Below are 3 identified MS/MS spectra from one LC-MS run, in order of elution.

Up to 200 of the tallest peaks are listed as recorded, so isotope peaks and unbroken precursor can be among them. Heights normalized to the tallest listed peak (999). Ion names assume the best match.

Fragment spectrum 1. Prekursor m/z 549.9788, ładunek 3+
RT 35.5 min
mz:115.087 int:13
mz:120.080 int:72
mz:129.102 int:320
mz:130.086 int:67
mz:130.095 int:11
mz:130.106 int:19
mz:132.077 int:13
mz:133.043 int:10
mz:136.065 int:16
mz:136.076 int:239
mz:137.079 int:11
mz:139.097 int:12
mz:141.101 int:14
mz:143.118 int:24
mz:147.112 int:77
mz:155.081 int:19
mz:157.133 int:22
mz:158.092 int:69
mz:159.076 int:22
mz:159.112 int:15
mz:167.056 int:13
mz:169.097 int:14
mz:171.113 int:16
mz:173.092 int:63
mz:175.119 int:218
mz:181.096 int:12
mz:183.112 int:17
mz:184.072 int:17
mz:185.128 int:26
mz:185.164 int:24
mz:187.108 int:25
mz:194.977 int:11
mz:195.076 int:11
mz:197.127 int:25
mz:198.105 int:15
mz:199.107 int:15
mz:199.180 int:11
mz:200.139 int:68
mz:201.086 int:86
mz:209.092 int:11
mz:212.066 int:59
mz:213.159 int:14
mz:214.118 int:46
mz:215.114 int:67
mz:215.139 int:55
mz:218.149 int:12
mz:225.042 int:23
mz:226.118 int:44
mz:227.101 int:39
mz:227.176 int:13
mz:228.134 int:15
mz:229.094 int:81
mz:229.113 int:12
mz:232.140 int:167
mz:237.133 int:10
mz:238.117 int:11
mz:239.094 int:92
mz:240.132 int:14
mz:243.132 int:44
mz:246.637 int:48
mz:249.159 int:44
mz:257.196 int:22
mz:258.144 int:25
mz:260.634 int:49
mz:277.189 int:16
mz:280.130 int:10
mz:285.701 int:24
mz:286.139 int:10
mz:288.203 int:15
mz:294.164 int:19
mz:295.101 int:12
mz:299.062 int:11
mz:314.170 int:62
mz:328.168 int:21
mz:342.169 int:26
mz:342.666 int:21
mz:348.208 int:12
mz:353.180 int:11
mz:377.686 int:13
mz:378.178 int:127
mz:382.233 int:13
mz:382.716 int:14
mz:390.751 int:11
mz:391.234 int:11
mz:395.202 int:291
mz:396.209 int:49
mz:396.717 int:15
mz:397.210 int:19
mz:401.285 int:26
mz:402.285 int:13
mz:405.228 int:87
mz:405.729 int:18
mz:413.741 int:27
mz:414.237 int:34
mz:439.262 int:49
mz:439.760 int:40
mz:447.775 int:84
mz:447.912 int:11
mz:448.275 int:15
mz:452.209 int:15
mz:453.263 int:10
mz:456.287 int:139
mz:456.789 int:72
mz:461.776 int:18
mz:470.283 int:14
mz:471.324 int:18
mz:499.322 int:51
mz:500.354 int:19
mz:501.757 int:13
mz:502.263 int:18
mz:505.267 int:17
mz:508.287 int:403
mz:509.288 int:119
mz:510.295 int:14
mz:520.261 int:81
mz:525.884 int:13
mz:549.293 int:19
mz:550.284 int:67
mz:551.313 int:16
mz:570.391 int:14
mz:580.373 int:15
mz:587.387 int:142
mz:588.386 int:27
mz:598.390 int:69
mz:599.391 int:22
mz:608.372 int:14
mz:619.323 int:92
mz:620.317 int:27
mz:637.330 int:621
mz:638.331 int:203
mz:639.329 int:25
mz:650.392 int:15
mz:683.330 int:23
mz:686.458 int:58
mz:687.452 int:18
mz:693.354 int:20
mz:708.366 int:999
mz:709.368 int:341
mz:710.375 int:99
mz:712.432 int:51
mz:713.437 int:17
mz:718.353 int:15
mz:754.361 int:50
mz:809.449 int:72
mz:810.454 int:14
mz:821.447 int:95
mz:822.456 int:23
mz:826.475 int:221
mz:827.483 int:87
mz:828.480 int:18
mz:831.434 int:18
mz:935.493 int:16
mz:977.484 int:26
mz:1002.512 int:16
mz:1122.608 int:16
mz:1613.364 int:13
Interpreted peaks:
y(1): 175.119
y(2): 232.140
y(3): 395.202
y(3)²⁺: 198.105
y(4): 508.287
y(5): 637.330
y(6): 708.366
y(7): 821.447
y(8): 935.493
b(2): 257.196
b(2)²⁺: 129.102
b(4): 499.322
b(5): 598.390
b(6): 712.432
b(7): 826.475
b(7)²⁺: 413.741
b(8)²⁺: 470.283
y(1)-NH3: 158.092
y(2)-NH3: 215.114
y(3)-NH3: 378.178
y(5)-H2O: 619.323
b(6)-NH3²⁺: 348.208
b(7)-NH3: 809.449
b(7)-NH3²⁺: 405.228
b(10)-NH3: 1122.608
a(4): 471.324
a(5): 570.391
int LA-CO: 157.133
int AE-CO: 173.092
int LA: 185.128
int LV-CO: 185.164
int NL-CO: 200.139
int AE: 201.086
int LV: 213.159
int VN: 214.118
int EL-CO: 215.139
int NL: 228.134
int NN: 229.094
int KE-H2O: 240.132
int EL: 243.132
int KE: 258.144
int LAE: 314.170
Imm-Y: 136.076
Imm-Y iso1: 137.079
y(3) iso1: 396.209
y(3) iso2: 397.210
b(7)-NH3²⁺ iso1: 405.729
y(4) iso1: 509.288
y(4) iso2: 510.295
b(5) iso1: 599.391
y(5) iso1: 638.331
y(5) iso2: 639.329
y(6) iso1: 709.368
y(6) iso2: 710.375
b(6) iso1: 713.437
b(7)-NH3 iso1: 810.454
y(7) iso1: 822.456
b(7) iso1: 827.483
b(7) iso2: 828.480
Candidate: KKELVNNLAEIYGR isolated at M+1 (90%)

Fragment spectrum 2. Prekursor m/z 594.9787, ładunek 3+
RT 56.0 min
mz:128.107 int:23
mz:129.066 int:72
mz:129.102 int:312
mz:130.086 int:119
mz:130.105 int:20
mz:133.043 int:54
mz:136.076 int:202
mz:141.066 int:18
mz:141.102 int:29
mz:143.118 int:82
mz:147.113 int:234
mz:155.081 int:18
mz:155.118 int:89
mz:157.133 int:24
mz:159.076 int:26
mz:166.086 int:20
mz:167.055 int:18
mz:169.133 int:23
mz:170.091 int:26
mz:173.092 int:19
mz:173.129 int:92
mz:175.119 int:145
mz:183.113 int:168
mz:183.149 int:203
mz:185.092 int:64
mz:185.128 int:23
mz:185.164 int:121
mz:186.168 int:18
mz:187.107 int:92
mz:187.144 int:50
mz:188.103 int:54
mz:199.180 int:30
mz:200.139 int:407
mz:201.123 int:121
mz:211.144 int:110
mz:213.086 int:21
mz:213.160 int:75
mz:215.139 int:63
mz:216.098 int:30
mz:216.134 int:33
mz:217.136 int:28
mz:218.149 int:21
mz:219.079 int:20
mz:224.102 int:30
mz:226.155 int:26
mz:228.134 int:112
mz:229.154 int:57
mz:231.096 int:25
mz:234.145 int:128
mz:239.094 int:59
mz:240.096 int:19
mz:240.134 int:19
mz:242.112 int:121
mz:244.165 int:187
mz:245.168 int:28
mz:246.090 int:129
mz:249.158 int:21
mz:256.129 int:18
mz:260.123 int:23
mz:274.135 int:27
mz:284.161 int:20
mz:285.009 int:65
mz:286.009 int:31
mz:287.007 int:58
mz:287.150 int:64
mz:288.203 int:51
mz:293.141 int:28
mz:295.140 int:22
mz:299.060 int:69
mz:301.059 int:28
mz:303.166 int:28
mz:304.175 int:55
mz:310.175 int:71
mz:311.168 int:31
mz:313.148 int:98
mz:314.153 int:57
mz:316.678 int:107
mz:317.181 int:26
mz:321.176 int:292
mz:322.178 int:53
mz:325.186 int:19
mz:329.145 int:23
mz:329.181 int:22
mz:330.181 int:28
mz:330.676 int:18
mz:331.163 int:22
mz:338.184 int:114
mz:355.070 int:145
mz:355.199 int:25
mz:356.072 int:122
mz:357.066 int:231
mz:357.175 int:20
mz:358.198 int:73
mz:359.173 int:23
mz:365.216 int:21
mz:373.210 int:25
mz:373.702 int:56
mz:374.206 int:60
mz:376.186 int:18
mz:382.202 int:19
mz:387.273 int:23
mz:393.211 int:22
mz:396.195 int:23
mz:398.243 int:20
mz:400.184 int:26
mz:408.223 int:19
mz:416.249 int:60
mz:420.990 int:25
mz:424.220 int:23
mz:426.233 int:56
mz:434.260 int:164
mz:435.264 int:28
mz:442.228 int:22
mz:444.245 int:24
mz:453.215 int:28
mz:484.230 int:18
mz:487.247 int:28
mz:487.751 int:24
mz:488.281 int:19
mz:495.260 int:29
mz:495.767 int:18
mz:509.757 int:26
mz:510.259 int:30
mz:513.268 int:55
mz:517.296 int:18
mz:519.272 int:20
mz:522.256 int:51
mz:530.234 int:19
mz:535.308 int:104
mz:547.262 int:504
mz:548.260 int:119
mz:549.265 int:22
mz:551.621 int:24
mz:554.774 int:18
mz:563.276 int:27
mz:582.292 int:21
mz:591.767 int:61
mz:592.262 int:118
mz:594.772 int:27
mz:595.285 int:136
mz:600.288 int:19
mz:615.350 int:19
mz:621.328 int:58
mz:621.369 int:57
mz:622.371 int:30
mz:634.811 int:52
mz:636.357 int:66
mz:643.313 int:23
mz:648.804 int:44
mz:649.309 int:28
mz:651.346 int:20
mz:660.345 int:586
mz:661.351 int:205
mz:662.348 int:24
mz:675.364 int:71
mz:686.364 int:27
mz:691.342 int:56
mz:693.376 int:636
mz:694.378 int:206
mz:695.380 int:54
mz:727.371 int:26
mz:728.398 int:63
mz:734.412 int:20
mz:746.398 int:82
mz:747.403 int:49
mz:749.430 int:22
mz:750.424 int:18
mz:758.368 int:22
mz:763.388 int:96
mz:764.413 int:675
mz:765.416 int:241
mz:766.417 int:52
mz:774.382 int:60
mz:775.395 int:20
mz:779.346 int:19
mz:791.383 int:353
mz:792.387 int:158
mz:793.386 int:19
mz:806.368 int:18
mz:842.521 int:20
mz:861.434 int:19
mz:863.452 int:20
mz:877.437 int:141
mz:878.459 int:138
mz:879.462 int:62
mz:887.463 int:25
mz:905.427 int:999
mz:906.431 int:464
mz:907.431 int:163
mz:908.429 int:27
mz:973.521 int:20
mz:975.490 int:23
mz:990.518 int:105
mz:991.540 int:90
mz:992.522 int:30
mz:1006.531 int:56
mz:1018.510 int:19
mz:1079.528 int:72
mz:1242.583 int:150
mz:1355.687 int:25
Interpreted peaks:
y(1): 147.113
y(2): 234.145
y(3): 321.176
y(4): 434.260
y(5): 535.308
y(6): 636.357
y(7): 693.376
y(8): 764.413
y(10): 991.540
b(2): 304.175
b(4): 547.262
b(4)²⁺: 274.135
b(5): 660.345
b(5)²⁺: 330.676
b(6): 791.383
b(6)²⁺: 396.195
b(7): 905.427
b(7)²⁺: 453.215
b(8): 1018.510
b(8)²⁺: 509.757
y(1)-H2O: 129.102
y(1)-NH3: 130.086
y(2)-H2O: 216.134
y(3)-H2O: 303.166
y(4)-H2O: 416.249
y(5)-H2O: 517.296
y(7)-H2O: 675.364
y(7)-H2O²⁺: 338.184
y(8)-H2O: 746.398
y(8)-H2O²⁺: 373.702
y(10)-H2O: 973.521
b(2)-NH3: 287.150
b(4)-NH3: 530.234
b(5)-NH3: 643.313
a(6): 763.388
a(7): 877.437
a(8): 990.518
int AG: 129.066
int GT-H2O: 141.066
int IA-CO: 157.133
int GT: 159.076
int LS-CO: 173.129
int LS-H2O: 183.113
int IA: 185.128
int TL-CO: 187.144
int NI-CO: 200.139
int LS: 201.123
int TL: 215.139
int NI: 228.134
int GTT-H2O: 242.112
int MN: 246.090
int GTT: 260.123
int AGTT: 331.163
int QDL: 357.175
int LMN: 359.173
int GTTL: 373.210
y(1)-H2O iso1: 130.105
y(3) iso1: 322.178
y(8)-H2O²⁺ iso1: 374.206
y(4) iso1: 435.264
b(8)²⁺ iso1: 510.259
b(4) iso1: 548.260
b(4) iso2: 549.265
b(5) iso1: 661.351
y(7) iso1: 694.378
y(7) iso2: 695.380
y(8)-H2O iso1: 747.403
y(8) iso1: 765.416
y(8) iso2: 766.417
b(6) iso1: 792.387
b(6) iso2: 793.386
b(7) iso1: 906.431
b(7) iso2: 907.431
b(7) iso3: 908.429
Candidate: FRQDLMNIAGTTLSSK isolated at M+1 (90%)

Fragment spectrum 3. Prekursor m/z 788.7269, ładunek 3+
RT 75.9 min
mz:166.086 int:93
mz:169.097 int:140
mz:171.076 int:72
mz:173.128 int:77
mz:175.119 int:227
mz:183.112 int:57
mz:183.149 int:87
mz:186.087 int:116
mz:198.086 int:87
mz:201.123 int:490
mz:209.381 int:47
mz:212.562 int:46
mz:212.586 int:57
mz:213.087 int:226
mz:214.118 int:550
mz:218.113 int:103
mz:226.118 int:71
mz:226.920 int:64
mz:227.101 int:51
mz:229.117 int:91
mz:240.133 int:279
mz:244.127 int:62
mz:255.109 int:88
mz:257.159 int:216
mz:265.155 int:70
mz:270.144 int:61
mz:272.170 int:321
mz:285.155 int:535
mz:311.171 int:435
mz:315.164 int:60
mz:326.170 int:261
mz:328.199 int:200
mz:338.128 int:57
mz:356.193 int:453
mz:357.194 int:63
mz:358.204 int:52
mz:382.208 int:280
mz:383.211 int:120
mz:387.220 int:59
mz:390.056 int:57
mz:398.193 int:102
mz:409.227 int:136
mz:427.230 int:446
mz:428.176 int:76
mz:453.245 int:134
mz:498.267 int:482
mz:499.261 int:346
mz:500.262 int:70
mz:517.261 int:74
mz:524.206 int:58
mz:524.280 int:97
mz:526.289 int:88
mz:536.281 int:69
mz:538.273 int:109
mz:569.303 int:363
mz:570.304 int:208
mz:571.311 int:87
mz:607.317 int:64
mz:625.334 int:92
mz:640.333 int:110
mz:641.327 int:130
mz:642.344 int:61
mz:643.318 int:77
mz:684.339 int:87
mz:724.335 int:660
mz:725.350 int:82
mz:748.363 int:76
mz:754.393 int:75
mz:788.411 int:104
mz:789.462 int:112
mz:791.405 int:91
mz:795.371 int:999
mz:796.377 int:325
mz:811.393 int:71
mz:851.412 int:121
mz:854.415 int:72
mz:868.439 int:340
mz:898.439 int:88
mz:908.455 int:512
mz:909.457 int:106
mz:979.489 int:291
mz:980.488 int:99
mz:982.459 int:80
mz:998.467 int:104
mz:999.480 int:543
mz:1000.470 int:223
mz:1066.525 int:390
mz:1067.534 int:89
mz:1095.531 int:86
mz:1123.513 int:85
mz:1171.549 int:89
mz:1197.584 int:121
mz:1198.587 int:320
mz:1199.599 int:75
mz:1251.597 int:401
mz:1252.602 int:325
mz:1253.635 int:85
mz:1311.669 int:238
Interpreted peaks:
y(1): 175.119
y(2): 272.170
y(3): 409.227
y(4): 538.273
y(6): 724.335
y(7): 795.371
y(7)²⁺: 398.193
y(8): 908.455
y(9): 979.489
y(10): 1066.525
y(12): 1251.597
y(14)²⁺: 748.363
b(3): 326.170
b(5): 526.289
b(7): 754.393
b(8): 868.439
b(9): 999.480
b(8)-NH3: 851.412
b(9)-NH3: 982.459
b(10)-NH3: 1095.531
a(2): 183.149
y(7) iso1: 796.377
y(8) iso1: 909.457
y(9) iso1: 980.488
y(10) iso1: 1067.534
y(12) iso1: 1252.602
Candidate: LPDLSLDNMIGQSAIAGEEHPR isolated at M+1 (90%)

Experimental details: In terms of species, the sample is from Homo sapiens. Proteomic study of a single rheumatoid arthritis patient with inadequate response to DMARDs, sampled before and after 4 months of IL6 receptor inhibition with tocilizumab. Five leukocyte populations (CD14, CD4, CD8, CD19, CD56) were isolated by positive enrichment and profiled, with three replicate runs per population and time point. The sample: clinical group: rheumatoid arthritis; material: CD56+ NK cells; treatment: tocilizumab; time: 4 months; method: LC-MS/MS Q Exactive. For digestion, trypsin was used. Fragmentation technique: HCD.